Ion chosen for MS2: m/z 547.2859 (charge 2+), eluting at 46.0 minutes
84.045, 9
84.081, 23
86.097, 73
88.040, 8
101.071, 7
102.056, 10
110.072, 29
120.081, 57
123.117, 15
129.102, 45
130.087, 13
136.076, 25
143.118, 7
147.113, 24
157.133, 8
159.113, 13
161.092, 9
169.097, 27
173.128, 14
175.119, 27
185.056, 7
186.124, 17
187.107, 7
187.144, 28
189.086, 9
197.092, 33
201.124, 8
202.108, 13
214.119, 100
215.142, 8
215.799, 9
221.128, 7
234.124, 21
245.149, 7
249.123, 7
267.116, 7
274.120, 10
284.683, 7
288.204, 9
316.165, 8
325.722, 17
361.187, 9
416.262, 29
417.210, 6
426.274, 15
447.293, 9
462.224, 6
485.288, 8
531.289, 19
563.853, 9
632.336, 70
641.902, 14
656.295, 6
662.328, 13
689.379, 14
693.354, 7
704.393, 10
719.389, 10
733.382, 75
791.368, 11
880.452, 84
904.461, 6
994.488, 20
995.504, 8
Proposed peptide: VNFTTDQLR, firm, 99%
Calculated mass: 1092.5564 Da | Explained intensity: 53% | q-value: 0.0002 | Species: Ectocarpus siliculosus | Observed mass: 1092.557 Da
Annotated peaks:
84.045, 9 "imm. Q-NH3"
84.081, 23 "n/a"
86.097, 73 "imm. L/I"
88.040, 8 "imm. D"
101.071, 7 "imm. Q"
102.056, 10 "n/a"
110.072, 29 "n/a"
120.081, 57 "imm. F"
123.117, 15 "n/a"
129.102, 45 "n/a"
130.087, 13 "n/a"
136.076, 25 "n/a"
143.118, 7 "n/a"
147.113, 24 "n/a"
157.133, 8 "n/a"
159.113, 13 "n/a"
161.092, 9 "n/a"
169.097, 27 "n/a"
173.128, 14 "n/a"
175.119, 27 "y1"
185.056, 7 "n/a"
186.124, 17 "a2"
187.107, 7 "n/a"
187.144, 28 "n/a"
189.086, 9 "n/a"
197.092, 33 "b2-NH3"
201.124, 8 "n/a"
202.108, 13 "n/a"
214.119, 100 "b2"
215.142, 8 "n/a"
215.799, 9 "n/a"
221.128, 7 "internal FT-CO"
234.124, 21 "n/a"
245.149, 7 "n/a"
249.123, 7 "internal FT"
267.116, 7 "n/a"
274.120, 10 "n/a"
284.683, 7 "n/a"
288.204, 9 "y2"
316.165, 8 "n/a"
325.722, 17 "n/a"
361.187, 9 "b3"
416.262, 29 "y3"
417.210, 6 "n/a"
426.274, 15 "n/a"
447.293, 9 "n/a"
462.224, 6 "n/a"
485.288, 8 "n/a"
531.289, 19 "y4"
563.853, 9 "n/a"
632.336, 70 "y5"
641.902, 14 "n/a"
656.295, 6 "n/a"
662.328, 13 "n/a"
689.379, 14 "n/a"
693.354, 7 "n/a"
704.393, 10 "n/a"
719.389, 10 "n/a"
733.382, 75 "y6"
791.368, 11 "n/a"
880.452, 84 "y7"
904.461, 6 "n/a"
994.488, 20 "y8"
995.504, 8 "n/a"

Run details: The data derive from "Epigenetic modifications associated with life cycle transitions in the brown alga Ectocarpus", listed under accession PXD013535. Sample from Ectocarpus siliculosus. Recorded for this sample: strain: Ec32; material: histones from isolated nuclei; extract: acid-extracted histones, SDS-PAGE gel band, protease digest. Enzyme: trypsin. Fragmentation by HCD; spectra measured on Q Exactive HF-X.